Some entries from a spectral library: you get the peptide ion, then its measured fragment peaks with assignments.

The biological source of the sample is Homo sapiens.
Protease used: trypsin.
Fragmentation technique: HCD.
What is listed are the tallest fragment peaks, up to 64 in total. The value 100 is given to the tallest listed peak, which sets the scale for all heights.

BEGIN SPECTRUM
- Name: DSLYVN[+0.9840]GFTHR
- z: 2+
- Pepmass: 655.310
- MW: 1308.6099
mz|RelativeIntensity [%]|label
102.0554|5.97|
110.0715|4.50|imm(H)
129.1021|9.63|
130.0862|4.17|
136.0757|22.22|imm(Y)
141.0660|3.97|
147.1127|9.45|
157.1340|5.95|
159.0766|4.52|
167.0931|6.36|
175.0713|4.57|a(2)
175.1188|21.59|y(1)
183.1491|7.35|
186.1242|4.22|
201.1231|3.58|internal SL
203.0654|9.22|b(2)
211.1439|7.01|
234.1444|7.15|
235.1438|8.18|
238.0822|8.09|
249.1603|6.00|internal LY-CO
252.1355|3.53|
256.0929|5.69|
270.1472|5.73|
277.1554|4.04|internal LY
298.1393|48.14|b(3)-H2O
308.1983|8.89|
316.1499|22.77|b(3)
337.1500|7.63|
345.2243|19.14|
347.2289|9.08|
409.1995|4.35|
411.2581|3.46|
413.2296|3.49|y(3)
479.2117|6.57|b(4)
482.2847|6.02|
497.7455|3.52|y(8)++
514.2698|6.37|
539.3046|9.39|
562.7946|100.00|
617.3163|25.81|y(5)
632.3105|3.63|
646.3133|6.68|
653.3954|3.88|
657.2485|3.48|
715.3161|4.87|y(6)-NH3
732.3416|62.89|y(6)
768.4154|4.17|
778.3585|10.42|
817.3927|36.06|
824.4294|4.32|
825.4374|6.43|
831.4100|41.89|y(7)
881.4472|3.71|
882.4593|4.41|
891.4384|3.53|
930.4731|4.76|
953.4700|4.12|
954.4867|11.75|
955.4783|4.34|
978.4741|3.97|
994.4731|21.48|y(8)
1027.5283|19.68|
1124.5837|7.77|
END SPECTRUM
Match confidence: 0.99

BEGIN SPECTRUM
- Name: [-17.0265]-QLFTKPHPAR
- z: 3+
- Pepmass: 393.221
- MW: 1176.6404
mz|RelativeIntensity [%]|label
110.0708|5.13|imm(H)
112.1117|1.73|
115.0863|2.75|
120.0804|91.70|imm(F)
129.0656|2.80|
129.1019|57.32|
136.0754|4.31|
141.0655|2.83|
147.1128|1.98|
158.0920|2.10|y(1)-NH3
166.0607|7.03|
172.1077|13.23|y(3)++
175.1186|17.83|y(1)
176.1067|4.90|
186.1232|2.97|
195.1120|2.20|
197.1281|45.43|a(2)
199.1801|5.81|
207.1237|8.41|internal PH-CO
212.1391|6.26|internal TK-H2O
217.1334|2.37|
221.1282|9.72|internal FT-CO
225.1226|4.07|b(2)
226.1543|3.79|internal KP
227.1752|1.78|
230.1495|15.52|internal TK
233.1642|2.09|
235.1185|18.58|internal PH
240.6370|7.84|y(4)++
246.1556|7.70|y(2)
249.1229|9.56|internal FT
261.1541|2.36|
277.1169|2.20|
283.1765|1.75|
289.1633|29.74|y(5)++
292.1713|2.16|
318.5150|6.02|y(8)+++
325.1979|1.81|y(3)-H2O
326.1815|7.82|y(3)-NH3
335.2181|2.92|
343.2080|59.81|y(3)
344.6962|2.57|y(6)-NH3++
353.2106|13.62|y(6)++
359.2072|2.39|
363.2141|2.62|internal KPH
372.1901|2.03|b(3)
403.7340|10.34|y(7)++
408.7264|1.76|
436.2654|3.36|
438.1465|2.79|
464.2614|2.87|internal TKPH
468.2640|2.21|y(8)-H2O++
477.2679|7.24|y(8)++
480.2666|15.32|y(4)
488.2810|2.64|
509.2715|1.77|
559.3188|14.00|
560.2913|2.97|y(5)-NH3
577.3193|100.00|y(5)
583.3305|1.94|
672.4034|6.81|
682.2664|2.71|
705.4136|6.96|y(6)
806.4636|2.30|y(7)
END SPECTRUM
Match confidence: 0.99